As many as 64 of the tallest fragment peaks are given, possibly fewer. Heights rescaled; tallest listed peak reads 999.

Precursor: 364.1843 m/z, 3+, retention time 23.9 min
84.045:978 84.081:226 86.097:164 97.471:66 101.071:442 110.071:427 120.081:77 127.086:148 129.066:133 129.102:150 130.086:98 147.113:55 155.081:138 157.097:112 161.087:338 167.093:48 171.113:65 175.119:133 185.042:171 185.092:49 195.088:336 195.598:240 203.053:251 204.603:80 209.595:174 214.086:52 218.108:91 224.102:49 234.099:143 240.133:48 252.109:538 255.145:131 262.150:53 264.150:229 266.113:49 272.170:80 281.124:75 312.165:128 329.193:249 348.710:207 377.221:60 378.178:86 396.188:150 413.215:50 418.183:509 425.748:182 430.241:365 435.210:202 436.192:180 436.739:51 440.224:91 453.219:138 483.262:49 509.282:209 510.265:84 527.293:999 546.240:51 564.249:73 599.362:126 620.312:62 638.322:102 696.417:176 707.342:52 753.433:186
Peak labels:
- y1, 175.119
- y2, 272.170
- y3, 329.193
- y4, 430.241
- y5, 527.293
- y5(2+), 264.150
- b2, 195.088
- b3, 252.109
- b5, 436.192
- b6, 564.249
- y2-NH3, 255.145
- y3-NH3, 312.165
- y4-NH3, 413.215
- y5-H2O, 509.282
- y5-NH3, 510.265
- y6-NH3, 638.322
- y9-NH3(2+), 440.224
- b3-H2O, 234.099
- b5-H2O, 418.183
- b5-H2O(2+), 209.595
- b6-H2O, 546.240
- a2, 167.093
- internal GP-CO, 127.086
- internal GP, 155.081
- internal PS-CO, 157.097
- internal PS, 185.092
- Q-NH3 immonium, 84.045
- Q immonium, 101.071
- H immonium, 110.071
Leading candidate: HGGPSQPTGPR (prob. 99%)
Monoisotopic mass: 1089.5316 Da; Mass error: -0.4 ppm; Intensity explained: 63%; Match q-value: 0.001; Source protein: Protein bassoon (Bsn, O88737); Residues: 1222-1232; Taxon: Mus musculus; Precursor neutral mass: 1089.531 Da; Specificity: one end was not made by the enzyme

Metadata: Source organism: Mus musculus. Sample conditions: genotype: wild type. The protease here was trypsin. Spectra from Q Exactive Plus, fragmentation method HCD.